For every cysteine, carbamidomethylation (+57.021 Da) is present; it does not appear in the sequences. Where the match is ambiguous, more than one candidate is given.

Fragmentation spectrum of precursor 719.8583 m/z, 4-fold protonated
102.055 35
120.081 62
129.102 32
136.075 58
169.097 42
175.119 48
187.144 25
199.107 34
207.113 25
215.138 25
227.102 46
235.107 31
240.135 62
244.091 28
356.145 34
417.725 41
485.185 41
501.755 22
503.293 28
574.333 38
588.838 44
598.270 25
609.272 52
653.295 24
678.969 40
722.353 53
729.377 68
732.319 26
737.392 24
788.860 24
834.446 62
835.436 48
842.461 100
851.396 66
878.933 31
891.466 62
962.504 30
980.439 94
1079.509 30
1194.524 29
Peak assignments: [(102.055, "E immonium"), (136.075, "Y immonium"), (175.119, "y1"), (207.113, "a2"), (235.107, "b2"), (240.135, "internal PAA"), (356.145, "internal EPE"), (417.725, "y7++"), (503.293, "y4"), (574.333, "y5"), (732.319, "b13++"), (737.392, "y6"), (788.860, "b14++"), (834.446, "y7"), (835.436, "y7 M+1"), (891.466, "y8"), (962.504, "y9")]
Putative peptide: YAASDSEPERDELLVPAAAGPYATVQR - 90%
PTMs: none
Molecular formula: C125H194N34O44
Calculated monoisotopic mass: 2875.3988 Da
Precursor mass error: +1.8 ppm
Share of listed intensity explained: 40%
Cleavages seen: 10 of 26
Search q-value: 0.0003
Neutral mass: 2875.404 Da
Residues the ladder does not order: Y1-A2, A3-L13, V15-A18, T24-Q26

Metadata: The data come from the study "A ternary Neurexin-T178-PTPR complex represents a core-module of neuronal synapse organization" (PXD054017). Organisms in this study: Mus musculus and Rattus norvegicus. Recorded for this sample: material: brain membrane fraction; treatment: none (input membranes); method: Q Exactive HF-X, HCD top25. Digestion was done with trypsin. Fragmentation method: HCD.